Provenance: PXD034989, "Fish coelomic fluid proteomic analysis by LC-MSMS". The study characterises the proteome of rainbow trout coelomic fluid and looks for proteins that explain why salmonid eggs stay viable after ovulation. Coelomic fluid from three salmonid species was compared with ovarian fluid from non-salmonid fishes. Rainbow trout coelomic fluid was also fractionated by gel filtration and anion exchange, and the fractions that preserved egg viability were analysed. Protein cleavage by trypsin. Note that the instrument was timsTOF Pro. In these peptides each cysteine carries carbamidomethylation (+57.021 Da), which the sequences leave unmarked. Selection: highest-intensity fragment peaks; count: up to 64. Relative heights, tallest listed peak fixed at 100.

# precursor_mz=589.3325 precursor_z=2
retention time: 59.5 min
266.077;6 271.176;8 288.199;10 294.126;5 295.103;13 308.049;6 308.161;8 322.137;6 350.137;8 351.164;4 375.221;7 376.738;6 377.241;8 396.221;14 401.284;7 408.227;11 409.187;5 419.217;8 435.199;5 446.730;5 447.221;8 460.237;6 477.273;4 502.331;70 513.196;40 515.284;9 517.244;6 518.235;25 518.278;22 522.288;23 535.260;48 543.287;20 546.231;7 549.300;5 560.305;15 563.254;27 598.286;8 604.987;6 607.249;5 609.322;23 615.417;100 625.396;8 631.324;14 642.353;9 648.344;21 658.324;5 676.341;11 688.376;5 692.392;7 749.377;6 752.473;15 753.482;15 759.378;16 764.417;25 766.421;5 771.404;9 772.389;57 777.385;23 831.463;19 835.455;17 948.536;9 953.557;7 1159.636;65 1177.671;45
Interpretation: [Gln->pyro-Glu]-QLSNHLTILR (90%)
Modified residues: cyclisation to pyroglutamate on the N-terminus | Elemental formula: C52H88N16O15 | Intensity explained: 37% | Bond coverage: 6 of 9 | From protein: Uncharacterized protein LOC113039516 (LOC113039516, A0A6P6J0X9) | Measured neutral mass: 1176.650 Da | Residues whose order the peaks leave open: Q1-L2, S3-N4, L9-R10
Annotation: 288.199 -> y2, 401.284 -> y3, 502.331 -> y4, 615.417 -> y5, 752.473 -> y6, 376.738 -> y6++, 953.557 -> y8, 477.273 -> y8++, 563.254 -> b5, 676.341 -> b6, 777.385 -> b7, 271.176 -> y2-NH3, 546.231 -> b5-NH3, 658.324 -> b6-H2O, 759.378 -> b7-H2O, 535.260 -> a5, 648.344 -> a6